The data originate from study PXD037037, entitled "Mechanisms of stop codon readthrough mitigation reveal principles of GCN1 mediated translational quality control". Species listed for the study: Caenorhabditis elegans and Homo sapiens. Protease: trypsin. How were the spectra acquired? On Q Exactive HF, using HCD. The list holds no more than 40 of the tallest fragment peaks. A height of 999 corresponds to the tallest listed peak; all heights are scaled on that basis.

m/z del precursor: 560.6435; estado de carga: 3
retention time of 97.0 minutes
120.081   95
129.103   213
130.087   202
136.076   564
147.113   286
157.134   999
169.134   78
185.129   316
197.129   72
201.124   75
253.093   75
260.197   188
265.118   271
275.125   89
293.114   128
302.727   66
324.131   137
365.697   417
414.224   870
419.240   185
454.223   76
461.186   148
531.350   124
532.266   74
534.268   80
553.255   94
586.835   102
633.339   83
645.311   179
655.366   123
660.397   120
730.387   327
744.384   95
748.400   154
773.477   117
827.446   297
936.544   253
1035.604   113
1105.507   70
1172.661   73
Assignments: y1 +K 147.113; y2 +L 260.197; y5 +GTL 531.350; y6 +E 660.397; y7 +L 773.477; y8 +Y 936.544; y9 +V 1035.604; y10 +H 1172.661; y10++ 586.835; y11++ +H 655.366; y13++ +AD 748.400; b2 +AL 185.129; b6 645.311; b7 +V 744.384; b8++ +Y 454.223; y1-H2O 129.103; y1-NH3 130.087; a2 157.134; DH internal 253.093; HH internal 275.125; ADH internal 324.131; Y immonium 136.076
Rank 1: ALADHHVYLEGTLLK
Estimated confidence: 0.99
Formula: C77H122N20O22
Calculated monoisotopic mass: 1678.9043 Da
Precursor error: +2.6 ppm
Share of listed intensity explained: 57%
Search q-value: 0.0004
Protein: Fructose-bisphosphate aldolase 2 (aldo-2, P46563)
Residues: 219-233
Species: Caenorhabditis elegans